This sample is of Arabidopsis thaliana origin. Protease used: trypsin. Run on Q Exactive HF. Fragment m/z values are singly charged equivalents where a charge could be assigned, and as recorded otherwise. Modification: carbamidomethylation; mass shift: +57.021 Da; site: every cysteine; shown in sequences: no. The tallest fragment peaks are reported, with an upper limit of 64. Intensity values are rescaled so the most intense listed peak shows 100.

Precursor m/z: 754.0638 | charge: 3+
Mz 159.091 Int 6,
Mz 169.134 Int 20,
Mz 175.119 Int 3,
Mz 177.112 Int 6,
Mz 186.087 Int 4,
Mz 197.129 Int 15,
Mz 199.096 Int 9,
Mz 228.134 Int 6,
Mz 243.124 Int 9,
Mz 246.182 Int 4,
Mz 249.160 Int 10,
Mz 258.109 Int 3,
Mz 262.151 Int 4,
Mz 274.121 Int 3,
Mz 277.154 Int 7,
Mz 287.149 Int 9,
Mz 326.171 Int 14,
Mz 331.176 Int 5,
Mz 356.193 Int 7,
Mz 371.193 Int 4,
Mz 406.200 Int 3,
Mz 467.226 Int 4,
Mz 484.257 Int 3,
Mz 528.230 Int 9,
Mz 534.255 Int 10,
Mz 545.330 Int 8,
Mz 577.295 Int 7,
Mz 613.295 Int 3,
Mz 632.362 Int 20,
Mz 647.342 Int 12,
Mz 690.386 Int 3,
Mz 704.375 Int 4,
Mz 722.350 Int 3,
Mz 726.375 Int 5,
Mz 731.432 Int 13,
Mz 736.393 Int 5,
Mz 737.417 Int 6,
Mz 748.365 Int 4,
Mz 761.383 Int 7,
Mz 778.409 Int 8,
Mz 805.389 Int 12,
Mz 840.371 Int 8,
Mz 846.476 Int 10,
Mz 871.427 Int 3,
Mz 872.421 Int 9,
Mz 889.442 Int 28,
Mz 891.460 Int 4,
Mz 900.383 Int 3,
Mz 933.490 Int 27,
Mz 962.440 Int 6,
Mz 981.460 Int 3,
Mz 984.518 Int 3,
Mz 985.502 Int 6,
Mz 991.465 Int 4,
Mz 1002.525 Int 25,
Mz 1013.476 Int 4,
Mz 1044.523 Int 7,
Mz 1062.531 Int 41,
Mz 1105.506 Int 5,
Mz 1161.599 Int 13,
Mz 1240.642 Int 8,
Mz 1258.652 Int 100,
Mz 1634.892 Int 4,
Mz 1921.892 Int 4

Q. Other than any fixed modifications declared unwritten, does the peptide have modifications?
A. Negative.

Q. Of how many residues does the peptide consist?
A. Its length is 21 residues.

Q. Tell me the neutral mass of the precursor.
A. 2259.170 Da, calculated as (m/z − 1.00728) × 3.

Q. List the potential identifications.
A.
1) YIEQLGGQIPVESDVSGEIVK (99%)

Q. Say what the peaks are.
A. 1258.652 is y12+; 1062.531 is y10+; 889.442 is b8+; 933.490 is y9+; 1002.525 is b9+; 632.362 is y6+; 169.134 is int(PV-CO); 197.129 is int(PV); 326.171 is int(PVE); 731.432 is y7+; 1161.599 is y11+; 647.342 is b5+; 534.255 is b4+; 249.160 is a2+; 872.421 is b8-NH3+; 528.230 is int(PVESD); 1240.642 is y12-H2O+; 545.330 is y5+; 761.383 is b7+; 277.154 is b2+; 356.193 is int(QLGG); 1044.523 is y10-H2O+; 985.502 is b9-NH3+; 228.134 is int(LGG); 186.087 is int(GQ); 371.193 is int(IEQ); 246.182 is y2+; 871.427 is b8-H2O+; 984.518 is b9-H2O+; 258.109 is int(EQ); 406.200 is b3+

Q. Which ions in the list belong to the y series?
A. y2, y5, y6, y7, y9, y10, y11 and y12.